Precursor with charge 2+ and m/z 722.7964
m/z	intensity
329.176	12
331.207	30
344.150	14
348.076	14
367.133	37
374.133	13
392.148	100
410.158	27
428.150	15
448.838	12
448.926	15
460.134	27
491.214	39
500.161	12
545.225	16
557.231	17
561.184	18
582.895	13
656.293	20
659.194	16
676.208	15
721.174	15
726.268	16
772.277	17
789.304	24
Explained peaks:
410.16  y3
557.23  y4
656.29  y5
561.18  b5
676.21  b6
789.30  b7
392.15  y3-H2O
428.15  b4-H2O
659.19  b6-NH3
772.28  b7-NH3
344.15  DDI internal
460.13  NDDD internal
491.21  VFED internal
Sequence: DTNDDDIVFEDF
Estimated confidence: high
Molecular formula: C62H85N13O27
Theoretical neutral mass: 1443.5678 Da
Precursor mass error: +7.2 ppm
Cleavages seen: 5 of 11
Organism: Camelus dromedarius
Neutral mass: 1443.578 Da

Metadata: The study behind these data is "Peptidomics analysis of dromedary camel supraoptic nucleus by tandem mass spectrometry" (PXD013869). Sample organism: Camelus dromedarius. Seasonal peptidomics of the dromedary camel supraoptic nucleus, part of a study linking hypothalamo-neurohypophyseal system adaptation to summer dehydration. Tissue extracts from summer (n=3) and winter (n=4) animals were pooled by season, fractionated by HPLC, and peptide-containing fractions were characterized by LC-MS/MS for qualitative comparison. Sample details: run type: fraction series; material: supraoptic nucleus; setting: winter; extract: aqueous 2,5-dihydroxybenzoic acid extract, C18 HPLC fraction. No protease was added before measurement. Instrument: impact HD.